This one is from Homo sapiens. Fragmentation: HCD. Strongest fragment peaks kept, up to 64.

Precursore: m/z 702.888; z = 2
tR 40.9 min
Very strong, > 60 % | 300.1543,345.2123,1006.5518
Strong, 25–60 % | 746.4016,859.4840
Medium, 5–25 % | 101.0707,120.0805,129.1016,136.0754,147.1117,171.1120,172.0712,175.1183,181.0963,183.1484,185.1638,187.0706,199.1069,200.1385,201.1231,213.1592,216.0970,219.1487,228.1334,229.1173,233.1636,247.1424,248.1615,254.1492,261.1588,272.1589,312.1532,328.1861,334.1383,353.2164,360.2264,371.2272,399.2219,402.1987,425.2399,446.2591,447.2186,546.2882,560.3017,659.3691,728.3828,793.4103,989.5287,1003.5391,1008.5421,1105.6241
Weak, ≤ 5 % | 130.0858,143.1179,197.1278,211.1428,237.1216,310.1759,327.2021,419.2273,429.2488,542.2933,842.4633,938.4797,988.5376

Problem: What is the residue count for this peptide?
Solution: The peptide has 13 residues.

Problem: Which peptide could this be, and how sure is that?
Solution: ADLVFISVNTPTK, 0.99

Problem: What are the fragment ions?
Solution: 300.1543 b3+, 345.2123 y3+, 1006.5518 y9+, 746.4016 b7+, 859.4840 y8+, 120.0805 imm(F), 560.3017 y5+, 659.3691 b6+, 399.2219 b4+, 185.1638 internal LV-CO, 446.2591 y4+, 187.0706 b2+, 272.1589 a3+, 1105.6241 y10+, 989.5287 y9-NH3+, 147.1117 y1+, 219.1487 internal VF-CO, 199.1069 internal TP, 371.2272 a4+, 402.1987 internal SVNT, 233.1636 internal FI-CO, 129.1016 y1-H2O+, 247.1424 internal VF, 546.2882 b5+, 201.1231 internal IS, 171.1120 internal TP-CO, 213.1592 internal LV, 229.1173 internal DL, 328.1861 y3-NH3+, 261.1588 internal FI, 181.0963 internal TP-H2O, 216.0970 internal NT, 360.2264 internal LVF, 248.1615 y2+, 842.4633 y8-NH3+, 327.2021 y3-H2O+, 542.2933 y5-H2O+, 988.5376 y9-H2O+, 130.0858 y1-NH3+

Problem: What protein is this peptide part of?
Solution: UDP-glucose 6-dehydrogenase (UGDH, O60701), residues 82 to 94.

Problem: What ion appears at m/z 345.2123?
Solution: m/z 345.2123 is identified as y3+, representing the last 3 residues (PTK), charge 1+.

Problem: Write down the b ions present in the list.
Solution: b2, b3, b4, b5, b6 and b7.

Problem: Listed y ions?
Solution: y1, y2, y3, y4, y5, y8, y9 and y10.